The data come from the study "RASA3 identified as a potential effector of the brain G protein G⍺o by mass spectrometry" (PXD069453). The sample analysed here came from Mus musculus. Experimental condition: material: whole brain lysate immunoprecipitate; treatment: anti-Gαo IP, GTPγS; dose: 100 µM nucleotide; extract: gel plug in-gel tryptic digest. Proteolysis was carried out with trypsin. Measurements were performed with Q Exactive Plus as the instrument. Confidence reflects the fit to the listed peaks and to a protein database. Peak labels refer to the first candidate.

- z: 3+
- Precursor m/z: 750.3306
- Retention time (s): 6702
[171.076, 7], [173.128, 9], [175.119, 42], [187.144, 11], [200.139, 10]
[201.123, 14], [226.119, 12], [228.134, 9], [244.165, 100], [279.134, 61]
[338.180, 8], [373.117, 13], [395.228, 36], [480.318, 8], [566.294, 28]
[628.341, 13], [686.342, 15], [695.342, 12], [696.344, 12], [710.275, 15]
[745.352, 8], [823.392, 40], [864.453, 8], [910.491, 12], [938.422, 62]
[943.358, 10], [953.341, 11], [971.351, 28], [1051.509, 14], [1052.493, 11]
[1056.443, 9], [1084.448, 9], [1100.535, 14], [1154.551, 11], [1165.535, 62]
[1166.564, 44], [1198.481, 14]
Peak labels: y1 +R 175.119, y2 +Y 338.180, y4 +EV 566.294, y5 +E 695.342, y6 +Q 823.392, y7 +D 938.422, y8 +L 1051.509, y9 +N 1165.535, b5 710.275, b7 +C[Carbamidomethyl]T 971.351, b8 +I 1084.448, b9 +N 1198.481, b7-H2O 953.341, a7 943.358, a8 1056.443, internal IN-CO 200.139, internal IN 228.134
Peptide matches: {"MRDC[Carbamidomethyl]FC[Carbamidomethyl]TINLDQEEVYR": "99%"}
Elemental formula: C93H145N27O32S3 | Calculated monoisotopic mass: 2247.9711 Da | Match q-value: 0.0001 | Organism: Mus musculus | Precursor neutral mass: 2247.970 Da